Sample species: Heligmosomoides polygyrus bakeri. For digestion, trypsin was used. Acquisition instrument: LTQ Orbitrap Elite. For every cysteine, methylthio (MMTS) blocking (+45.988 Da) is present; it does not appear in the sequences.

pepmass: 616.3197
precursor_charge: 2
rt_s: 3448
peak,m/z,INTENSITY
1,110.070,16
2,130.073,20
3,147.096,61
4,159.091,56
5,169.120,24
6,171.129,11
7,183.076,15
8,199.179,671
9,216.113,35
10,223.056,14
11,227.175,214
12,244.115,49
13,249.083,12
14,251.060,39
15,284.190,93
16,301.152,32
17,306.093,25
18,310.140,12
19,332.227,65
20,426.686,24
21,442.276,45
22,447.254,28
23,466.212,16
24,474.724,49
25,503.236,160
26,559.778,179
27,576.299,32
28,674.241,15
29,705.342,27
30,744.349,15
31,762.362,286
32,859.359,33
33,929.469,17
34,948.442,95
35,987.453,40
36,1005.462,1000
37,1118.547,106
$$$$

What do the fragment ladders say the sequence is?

Neutral precursor mass: 1230.625 Da, from m/z 616.3197 at charge 2+.

y series, C-terminal residue first, counted from water plus a proton (19.018):
y(n) 332.227: +313.209 = an unread stretch
y(n) 447.254: +115.027 = D
y(n) 576.299: +129.045 = E
y(n) 705.342: +129.043 = E
y(n) 762.362: +57.020 = G
y(n) 948.442: +186.080 = W
y(n) 1005.462: +57.020 = G
y(n) 1118.547: +113.085 = L/I
Subtract the last y ion from the whole peptide (MH+): 113.09 = L/I

That gives LLGWGEED<313.209>; these steps do not settle the rest. L stands for leucine or isoleucine, which have the same mass.

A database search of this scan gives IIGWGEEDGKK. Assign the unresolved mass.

- GKK: calculated 313.211, observed 313.209
Whole peptide: calculated 1230.624 Da, measured 1230.625.

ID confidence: 99%
Assignments:
ion	m/z
y_9	1005.462
a_2	199.179
y_7	762.362
b_2	227.175
y_10++	559.778
y_9++	503.236
y_10	1118.547
y_8	948.442
y_3	332.227
immonium W	159.091
y_8++	474.724
y_9-H2O	987.453
int DGK	301.152
y_5	576.299
y_4	447.254
y_6	705.342
y_8-NH3++	466.212
y_7-H2O	744.349